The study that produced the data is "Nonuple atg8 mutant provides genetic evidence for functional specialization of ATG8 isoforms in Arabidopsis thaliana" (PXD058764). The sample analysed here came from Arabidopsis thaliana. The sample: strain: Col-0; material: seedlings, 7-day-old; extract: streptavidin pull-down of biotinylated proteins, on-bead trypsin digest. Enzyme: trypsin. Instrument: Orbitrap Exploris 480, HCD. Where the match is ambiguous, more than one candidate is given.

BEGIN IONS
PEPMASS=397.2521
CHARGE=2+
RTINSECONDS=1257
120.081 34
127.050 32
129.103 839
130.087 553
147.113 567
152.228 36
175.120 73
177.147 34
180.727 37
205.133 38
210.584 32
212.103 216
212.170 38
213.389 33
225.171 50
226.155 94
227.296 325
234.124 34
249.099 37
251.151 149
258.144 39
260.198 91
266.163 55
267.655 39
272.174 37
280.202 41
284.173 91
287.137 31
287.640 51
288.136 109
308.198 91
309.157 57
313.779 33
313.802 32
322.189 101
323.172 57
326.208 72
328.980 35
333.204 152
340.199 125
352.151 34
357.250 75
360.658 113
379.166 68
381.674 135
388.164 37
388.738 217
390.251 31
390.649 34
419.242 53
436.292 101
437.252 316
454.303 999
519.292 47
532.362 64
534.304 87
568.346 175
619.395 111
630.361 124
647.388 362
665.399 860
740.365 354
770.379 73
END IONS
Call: T(-18.01)QKPPLK - 90%
PTMs: dehydration on T1; Molecular formula: C37H64N10O9; Precursor error: +4.9 ppm; Explained intensity: 58%; Cleavages seen: 5 of 6; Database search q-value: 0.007; Order not shown by the fragments: T1-Q2
Labelled peaks:
147.113 y1
260.198 y2
357.250 y3
454.303 y4
212.103 b2
340.199 b3
437.252 b4
534.304 b5
267.655 b5^2+
647.388 b6
129.103 y1-18
130.087 y1-17
436.292 y4-18
322.189 b3-18
323.172 b3-17
419.242 b4-18
630.361 b6-17
619.395 a6
388.738 p-17^2+
226.155 KP internal
308.198 PPL internal